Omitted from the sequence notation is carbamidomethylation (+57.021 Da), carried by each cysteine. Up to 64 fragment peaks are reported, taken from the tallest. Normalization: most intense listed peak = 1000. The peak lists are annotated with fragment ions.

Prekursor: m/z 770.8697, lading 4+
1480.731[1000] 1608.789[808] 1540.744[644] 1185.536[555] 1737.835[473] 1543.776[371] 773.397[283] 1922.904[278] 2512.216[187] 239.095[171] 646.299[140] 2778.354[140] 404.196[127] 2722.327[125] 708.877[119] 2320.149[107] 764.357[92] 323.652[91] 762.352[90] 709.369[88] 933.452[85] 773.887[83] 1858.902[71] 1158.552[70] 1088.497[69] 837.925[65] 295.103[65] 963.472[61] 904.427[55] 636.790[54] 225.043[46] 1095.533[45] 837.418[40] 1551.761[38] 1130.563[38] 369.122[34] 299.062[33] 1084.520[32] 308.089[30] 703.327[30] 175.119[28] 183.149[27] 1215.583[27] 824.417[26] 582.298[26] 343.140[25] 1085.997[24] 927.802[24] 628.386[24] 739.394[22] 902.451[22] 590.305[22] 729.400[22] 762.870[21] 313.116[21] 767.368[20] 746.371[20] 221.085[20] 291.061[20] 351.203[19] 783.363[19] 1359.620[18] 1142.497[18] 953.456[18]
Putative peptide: no reliable match
Precursor neutral mass: 3079.450 Da

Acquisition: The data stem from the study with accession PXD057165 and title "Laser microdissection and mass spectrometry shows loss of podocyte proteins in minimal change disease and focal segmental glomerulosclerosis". Organism of origin: Homo sapiens. Enzyme used for proteolysis: trypsin. Data acquired on Q Exactive.